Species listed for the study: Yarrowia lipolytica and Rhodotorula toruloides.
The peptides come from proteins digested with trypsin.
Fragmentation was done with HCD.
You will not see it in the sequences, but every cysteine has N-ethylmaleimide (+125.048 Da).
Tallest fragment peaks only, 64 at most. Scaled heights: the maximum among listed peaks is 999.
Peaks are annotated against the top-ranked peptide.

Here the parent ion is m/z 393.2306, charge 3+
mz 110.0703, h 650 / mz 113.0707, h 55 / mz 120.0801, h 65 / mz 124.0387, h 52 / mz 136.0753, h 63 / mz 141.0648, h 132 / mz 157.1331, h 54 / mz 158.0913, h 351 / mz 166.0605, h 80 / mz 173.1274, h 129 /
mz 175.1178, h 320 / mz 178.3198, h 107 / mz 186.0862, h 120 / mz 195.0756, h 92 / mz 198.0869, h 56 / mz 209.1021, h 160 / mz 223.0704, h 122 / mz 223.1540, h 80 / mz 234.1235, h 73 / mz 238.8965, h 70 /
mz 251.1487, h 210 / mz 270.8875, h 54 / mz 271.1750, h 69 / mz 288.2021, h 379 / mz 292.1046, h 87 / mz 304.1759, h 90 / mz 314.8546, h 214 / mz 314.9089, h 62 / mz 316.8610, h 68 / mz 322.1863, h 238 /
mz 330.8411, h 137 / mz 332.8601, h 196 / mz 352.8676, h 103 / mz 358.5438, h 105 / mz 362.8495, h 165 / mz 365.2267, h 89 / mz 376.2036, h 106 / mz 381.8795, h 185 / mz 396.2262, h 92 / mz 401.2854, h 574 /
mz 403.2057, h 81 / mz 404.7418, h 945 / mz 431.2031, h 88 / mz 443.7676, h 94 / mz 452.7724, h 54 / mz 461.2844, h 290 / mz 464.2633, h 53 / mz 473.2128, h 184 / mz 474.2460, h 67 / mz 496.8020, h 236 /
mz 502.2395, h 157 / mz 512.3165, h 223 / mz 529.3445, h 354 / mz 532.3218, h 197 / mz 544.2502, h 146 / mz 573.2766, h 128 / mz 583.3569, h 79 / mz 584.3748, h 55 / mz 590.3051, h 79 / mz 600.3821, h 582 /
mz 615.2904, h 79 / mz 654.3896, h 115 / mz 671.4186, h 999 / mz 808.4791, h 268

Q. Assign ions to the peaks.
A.
y1 +R: 175.1178
y2 +L: 288.2021
y3 +I: 401.2854
y4 +Q: 529.3445
y5 +A: 600.3821
y6 +A: 671.4186
y7 +H: 808.4791
y7^2+: 404.7418
y8^2+ +L: 461.2844
y9^2+ +A: 496.8020
y10^2+ +A: 532.3218
b2 +NA: 186.0862
y2-NH3: 271.1750
y4-NH3: 512.3165
y5-NH3: 583.3569
y6-NH3: 654.3896
y7-NH3^2+: 396.2262
y8-NH3^2+: 452.7724
a2: 158.0913
int(HA): 209.1021
int(LH-CO): 223.1540
int(LH): 251.1487
int(ALH): 322.1863
H immonium: 110.0703

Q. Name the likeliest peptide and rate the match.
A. NAALHAAQILR (0.99)

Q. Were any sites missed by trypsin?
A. None.

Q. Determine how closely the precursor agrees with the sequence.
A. The calculated m/z equals 393.2315; accordingly, the error equals -2.3 ppm.